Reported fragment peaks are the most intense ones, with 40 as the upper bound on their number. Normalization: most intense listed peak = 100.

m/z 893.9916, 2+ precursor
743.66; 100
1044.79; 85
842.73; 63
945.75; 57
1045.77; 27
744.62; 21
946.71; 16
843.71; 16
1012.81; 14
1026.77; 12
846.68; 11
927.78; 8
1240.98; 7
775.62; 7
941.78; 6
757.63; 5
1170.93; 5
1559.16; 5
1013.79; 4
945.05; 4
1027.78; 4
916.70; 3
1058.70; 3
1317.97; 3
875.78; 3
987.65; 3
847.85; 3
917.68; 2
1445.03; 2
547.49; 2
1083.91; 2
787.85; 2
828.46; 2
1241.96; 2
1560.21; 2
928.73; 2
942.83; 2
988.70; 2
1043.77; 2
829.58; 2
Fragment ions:
mz,ion
547.49,y5+
743.66,y7+
744.62,y7+ isotope
757.63,b7-H2O+
775.62,b7+
842.73,y8+
843.71,y8+ isotope
846.68,b8+
847.85,b8+ isotope
927.78,b9-H2O+
941.78,y9+
942.83,y9+ isotope
945.75,b9+
946.71,b9+ isotope
1012.81,y10+
1013.79,y10+ isotope
1026.77,b10-H2O+
1044.79,b10+
1045.77,b10+ isotope
1083.91,y11+
1170.93,y12+
1240.98,b12+
1241.96,b12+ isotope
1317.97,y13+
1445.03,b14+
ID: EVQIFSAAVVPVGFNPI
Probability: 99%
Formula: C85H131N19O23 | Theoretical neutral mass: 1785.9665 Da | Precursor mass error: +1.2 ppm | Explained intensity: 92% | Source protein: LamG-like jellyroll fold domain-containing protein (SELMODRAFT_443264, D8RZZ1) | Location: 221-237 | Protein's organism: Selaginella moellendorffii | Peptide ends: one end was not made by the enzyme | Stretches of unproven order: E1-I4, P11-V12, G13-F14, N15-I17

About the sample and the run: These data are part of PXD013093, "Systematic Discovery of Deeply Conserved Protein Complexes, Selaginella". Organism: Selaginella moellendorffii. Conditions of this sample: run type: fraction series; material: green tissue; extract: native protein extract, size exclusion chromatography; fraction: SEC fraction 26. Proteolysis was carried out with trypsin. Instrument = Orbitrap Fusion Lumos. Fragment masses are of low resolution, good to about 0.5 m/z.